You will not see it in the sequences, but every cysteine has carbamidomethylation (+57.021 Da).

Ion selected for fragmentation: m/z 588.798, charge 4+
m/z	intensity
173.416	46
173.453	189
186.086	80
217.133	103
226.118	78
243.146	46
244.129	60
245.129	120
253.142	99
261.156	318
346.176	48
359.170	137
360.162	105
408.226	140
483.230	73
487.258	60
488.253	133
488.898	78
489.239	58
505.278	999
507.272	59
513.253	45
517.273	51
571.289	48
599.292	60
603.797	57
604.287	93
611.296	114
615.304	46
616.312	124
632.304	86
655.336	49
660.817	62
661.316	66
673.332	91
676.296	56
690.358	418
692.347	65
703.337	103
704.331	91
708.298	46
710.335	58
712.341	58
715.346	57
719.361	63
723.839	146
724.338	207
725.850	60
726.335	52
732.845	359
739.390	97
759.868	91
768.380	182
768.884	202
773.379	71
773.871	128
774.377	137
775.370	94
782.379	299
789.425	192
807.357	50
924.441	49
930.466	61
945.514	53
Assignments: 261.156 y2; 408.226 y3; 505.278 y4; 253.142 y4 2+; 690.358 y6; 789.425 y7; 945.514 y9; 599.292 b5; 603.797 b10 2+; 660.817 b11 2+; 704.331 b12 2+; 732.845 b13 2+; 488.898 b13 3+; 782.379 b14 2+; 924.441 b17 2+; 243.146 y2-H2O; 244.129 y2-NH3; 488.253 y4-NH3; 616.312 y5-NH3; 673.332 y6-NH3; 723.839 b13-H2O 2+; 724.338 b13-NH3 2+; 773.379 b14-H2O 2+; 773.871 b14-NH3 2+; 186.086 int GQ; 217.133 int PF-CO; 226.118 int QP; 245.129 int PF; 359.170 int PFN; 661.316 b11 2+ iso1; 774.377 b14-NH3 2+ iso1
First choice: LGYQHK(+27.99)WAGHNSGVVGQPFNK (prob. 60%); or (+27.99)-LGYQHKWAGHNSGVVGQPFNK (prob. 25%); or none of these (prob. 15%)
Taxon: Fusobacterium nucleatum
Precursor neutral mass: 2351.163 Da

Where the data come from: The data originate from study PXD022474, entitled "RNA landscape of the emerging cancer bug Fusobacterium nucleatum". The sample was sourced from Fusobacterium nucleatum subsp. nucleatum ATCC 23726. Sample details: strain: ATCC 23726. Protease for the digest: trypsin. Tandem mass spectra were obtained on Orbitrap Fusion by means of HCD fragmentation.